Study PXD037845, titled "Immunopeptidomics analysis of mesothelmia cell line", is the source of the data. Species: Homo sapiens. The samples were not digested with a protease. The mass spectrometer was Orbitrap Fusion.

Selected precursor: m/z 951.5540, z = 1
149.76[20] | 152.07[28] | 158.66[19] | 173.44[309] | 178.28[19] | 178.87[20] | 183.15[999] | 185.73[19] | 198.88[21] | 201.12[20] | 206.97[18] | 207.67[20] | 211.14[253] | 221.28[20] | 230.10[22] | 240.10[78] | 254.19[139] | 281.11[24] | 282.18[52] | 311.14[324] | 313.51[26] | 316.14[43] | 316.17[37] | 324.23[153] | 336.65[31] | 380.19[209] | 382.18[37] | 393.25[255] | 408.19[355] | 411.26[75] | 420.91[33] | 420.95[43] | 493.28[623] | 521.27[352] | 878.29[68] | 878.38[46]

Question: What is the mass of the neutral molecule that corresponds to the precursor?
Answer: 950.547 Da, from (m/z − 1.00728) × 1.

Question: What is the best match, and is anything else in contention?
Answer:
* [Gln->pyro-Glu]-QQAPILSVL (0.90)

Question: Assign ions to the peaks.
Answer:
  240.10 b2
  311.14 b3
  408.19 b4
  521.27 b5
  380.19 a4
  493.28 a5
  282.18 internal API
  324.23 internal PIL
  411.26 internal PILS

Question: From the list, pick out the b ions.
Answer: b2, b3, b4 and b5.

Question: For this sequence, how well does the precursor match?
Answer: Taking 951.5510 as the calculated m/z, the error equals +3.2 ppm.